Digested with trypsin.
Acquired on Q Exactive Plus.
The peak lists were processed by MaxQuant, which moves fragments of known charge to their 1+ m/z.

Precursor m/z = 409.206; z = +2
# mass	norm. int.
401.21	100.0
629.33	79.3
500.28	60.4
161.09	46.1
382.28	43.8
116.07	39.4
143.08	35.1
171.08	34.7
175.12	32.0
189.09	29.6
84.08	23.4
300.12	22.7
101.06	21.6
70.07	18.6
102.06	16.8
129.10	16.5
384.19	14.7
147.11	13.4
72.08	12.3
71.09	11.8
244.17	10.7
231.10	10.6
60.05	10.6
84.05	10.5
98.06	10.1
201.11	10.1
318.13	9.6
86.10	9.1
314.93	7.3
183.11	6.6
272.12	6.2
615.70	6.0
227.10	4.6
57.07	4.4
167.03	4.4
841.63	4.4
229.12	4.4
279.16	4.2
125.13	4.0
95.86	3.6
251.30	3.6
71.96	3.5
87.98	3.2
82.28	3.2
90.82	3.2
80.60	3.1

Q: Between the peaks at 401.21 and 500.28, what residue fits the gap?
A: A residue mass of 99.07, that of valine (V), matches the observed gap of 99.07.

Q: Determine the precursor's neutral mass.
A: 816.397 Da; that is (m/z − 1.00728) times 2.

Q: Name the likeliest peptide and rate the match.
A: STEVPER
ID confidence: fairly confident, 95%

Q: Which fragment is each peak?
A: 60.05 [a_1]; 70.07 [imm P]; 72.08 [imm V]; 84.05 [imm E-H2O]; 102.06 [imm E]; 161.09 [a_2]; 171.08 [b_2-H2O]; 175.12 [y_1]; 189.09 [b_2]; 227.10 [PE internal]; 229.12 [EV internal]; 231.10 [TE internal]; 300.12 [b_3-H2O]; 318.13 [b_3]; 384.19 [y_3-NH3]; 401.21 [y_3]; 500.28 [y_4]; 629.33 [y_5]

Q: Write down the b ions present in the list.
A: b2 and b3.